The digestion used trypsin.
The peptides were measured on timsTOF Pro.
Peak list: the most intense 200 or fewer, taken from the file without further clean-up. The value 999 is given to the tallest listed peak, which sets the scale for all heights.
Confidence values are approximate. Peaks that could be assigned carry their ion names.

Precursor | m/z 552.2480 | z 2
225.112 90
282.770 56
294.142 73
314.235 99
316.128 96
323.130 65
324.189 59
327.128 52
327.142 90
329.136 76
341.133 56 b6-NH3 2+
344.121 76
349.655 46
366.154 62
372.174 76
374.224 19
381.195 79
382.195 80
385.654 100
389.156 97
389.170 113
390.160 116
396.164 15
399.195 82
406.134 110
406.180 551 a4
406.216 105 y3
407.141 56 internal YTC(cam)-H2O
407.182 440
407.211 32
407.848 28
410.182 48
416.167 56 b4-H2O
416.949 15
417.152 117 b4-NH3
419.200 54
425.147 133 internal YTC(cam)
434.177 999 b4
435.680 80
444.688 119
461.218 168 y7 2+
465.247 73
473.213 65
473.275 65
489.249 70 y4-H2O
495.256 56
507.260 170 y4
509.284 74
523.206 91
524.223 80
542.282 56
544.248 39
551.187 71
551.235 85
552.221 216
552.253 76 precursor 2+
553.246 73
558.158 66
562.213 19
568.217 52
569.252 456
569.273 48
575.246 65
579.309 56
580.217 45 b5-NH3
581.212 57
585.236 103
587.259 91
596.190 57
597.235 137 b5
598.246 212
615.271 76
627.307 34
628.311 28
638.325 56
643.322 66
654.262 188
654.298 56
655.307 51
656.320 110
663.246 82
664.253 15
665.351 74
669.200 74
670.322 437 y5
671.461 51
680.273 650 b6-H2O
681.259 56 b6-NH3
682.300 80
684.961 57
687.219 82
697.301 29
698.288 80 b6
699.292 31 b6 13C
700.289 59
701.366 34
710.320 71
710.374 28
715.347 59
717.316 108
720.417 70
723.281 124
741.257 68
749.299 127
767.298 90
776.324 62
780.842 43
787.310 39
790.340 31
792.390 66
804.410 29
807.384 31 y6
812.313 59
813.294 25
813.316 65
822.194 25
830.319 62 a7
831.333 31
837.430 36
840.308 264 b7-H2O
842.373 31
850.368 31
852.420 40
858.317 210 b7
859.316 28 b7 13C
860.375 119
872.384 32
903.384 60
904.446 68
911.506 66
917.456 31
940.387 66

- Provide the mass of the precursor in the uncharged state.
  The value is 1102.481 Da, the product of (m/z − 1.00728) and 2.

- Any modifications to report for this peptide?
  Yes, cyclisation to pyroglutamate on the N-terminus and carbamidomethylation on C7.

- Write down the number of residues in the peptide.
  9 residues in total.

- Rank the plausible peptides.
  (pyro)-QANHYTC(cam)VK
Certainty: almost certain

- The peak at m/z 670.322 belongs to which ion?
  What appears at m/z 670.322 is y5, namely the last 5 residues (YTCVK), charge 1+.

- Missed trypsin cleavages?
  Zero.